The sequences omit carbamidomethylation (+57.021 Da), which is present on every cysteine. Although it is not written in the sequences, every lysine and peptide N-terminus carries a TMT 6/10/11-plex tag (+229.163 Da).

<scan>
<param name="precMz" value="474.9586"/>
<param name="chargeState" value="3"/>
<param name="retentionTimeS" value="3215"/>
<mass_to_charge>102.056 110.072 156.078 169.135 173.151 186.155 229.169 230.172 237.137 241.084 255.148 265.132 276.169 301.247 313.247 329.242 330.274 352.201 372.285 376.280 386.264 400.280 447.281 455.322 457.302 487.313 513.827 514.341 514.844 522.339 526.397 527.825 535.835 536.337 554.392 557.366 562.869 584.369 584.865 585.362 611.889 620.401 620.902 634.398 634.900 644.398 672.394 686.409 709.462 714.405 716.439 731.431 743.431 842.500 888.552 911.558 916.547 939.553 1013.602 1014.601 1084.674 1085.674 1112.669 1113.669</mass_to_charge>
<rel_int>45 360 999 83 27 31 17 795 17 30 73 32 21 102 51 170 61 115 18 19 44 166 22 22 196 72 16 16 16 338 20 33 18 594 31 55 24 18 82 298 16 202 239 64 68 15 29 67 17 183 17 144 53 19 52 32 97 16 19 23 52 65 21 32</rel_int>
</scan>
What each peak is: 102.056 -> immonium E | 110.072 -> immonium H | 156.078 -> y1 | 230.172 -> whole tag | 237.137 -> y2-18 | 255.148 -> y2 | 301.247 -> a1 | 329.242 -> b1 | 352.201 -> y3 | 372.285 -> a2 | 400.280 -> b2 | 455.322 -> int KP | 457.302 -> b3 | 487.313 -> int EK | 527.825 -> b6-17^2+ | 536.337 -> b6^2+ | 554.392 -> int KPV | 557.366 -> a4 | 584.369 -> int EKP | 584.865 -> b7^2+ | 585.362 -> b4 | 634.398 -> b8^2+ | 634.900 -> b8^2+ iso1 | 672.394 -> int GQEK | 686.409 -> a5 | 709.462 -> y4 | 714.405 -> b5
Top candidate: VAGQEKPVH
Match probability: 99%
Next best: none
Molecular formula: C58[13C]8H109N15[15N]2O17
Calculated monoisotopic mass: 1421.8396 Da
Matched intensity: 70%
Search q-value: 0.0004
From protein: Catalase (Dhaf_1329, B8G267)
Protein's organism: Desulfitobacterium hafniense

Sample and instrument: Organism(s): Desulfitobacterium hafniense DCB-2. Sample details: strain: DCB-2; material: cells; extract: OFF-Gel peptide fraction; fraction: 10. The proteins had been digested by trypsin. Note that the data were acquired on Orbitrap Fusion Lumos with HCD fragmentation.